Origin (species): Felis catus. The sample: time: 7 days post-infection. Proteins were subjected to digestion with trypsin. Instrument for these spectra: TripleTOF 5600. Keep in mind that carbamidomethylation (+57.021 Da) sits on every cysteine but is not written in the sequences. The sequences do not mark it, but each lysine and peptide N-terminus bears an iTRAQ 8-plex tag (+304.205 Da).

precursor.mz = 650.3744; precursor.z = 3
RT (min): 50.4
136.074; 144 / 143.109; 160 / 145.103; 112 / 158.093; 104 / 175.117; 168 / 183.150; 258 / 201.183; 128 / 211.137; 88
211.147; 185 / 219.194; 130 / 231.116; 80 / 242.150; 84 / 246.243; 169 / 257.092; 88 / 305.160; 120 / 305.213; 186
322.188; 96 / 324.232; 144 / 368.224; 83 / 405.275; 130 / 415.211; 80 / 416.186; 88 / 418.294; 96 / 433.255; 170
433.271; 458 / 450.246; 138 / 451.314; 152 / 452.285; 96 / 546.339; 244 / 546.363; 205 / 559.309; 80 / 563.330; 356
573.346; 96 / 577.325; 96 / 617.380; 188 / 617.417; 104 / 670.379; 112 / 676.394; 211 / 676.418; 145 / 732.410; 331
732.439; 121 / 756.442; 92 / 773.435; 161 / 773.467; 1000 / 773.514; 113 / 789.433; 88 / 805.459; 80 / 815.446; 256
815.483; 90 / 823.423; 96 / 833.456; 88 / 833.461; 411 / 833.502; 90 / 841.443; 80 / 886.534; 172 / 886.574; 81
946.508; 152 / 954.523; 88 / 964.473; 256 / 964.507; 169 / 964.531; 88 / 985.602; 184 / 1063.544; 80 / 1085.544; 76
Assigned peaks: 175.117 is y1+, 322.188 is y2+, 450.246 is y3+, 563.330 is y4+, 676.418 is y5+, 773.467 is y6+, 886.534 is y7+, 985.602 is y8+, 433.271 is b1+, 546.363 is b2+, 732.410 is b4+, 833.461 is b5+, 964.507 is b6+, 158.093 is y1-NH3+, 305.160 is y2-NH3+, 756.442 is y6-NH3+, 815.446 is b5-H2O+, 946.508 is b6-H2O+, 405.275 is a1+, 231.116 is int. MV, 242.150 is int. IQ, 452.285 is int. PIIQ, 305.213 is tag ion
Leading candidate: QLADTMVLPIIQFR (confidence 0.99)
Chemical formula: C82[13C]7H149N22[15N]O23S | Calculated mass: 1948.1123 Da | Error: -5.6 ppm | Share of listed intensity explained: 50% | Cleavages seen: 12 of 13 | Organism: Felis catus | Neutral mass: 1948.101 Da | Order not shown by the fragments: A3-D4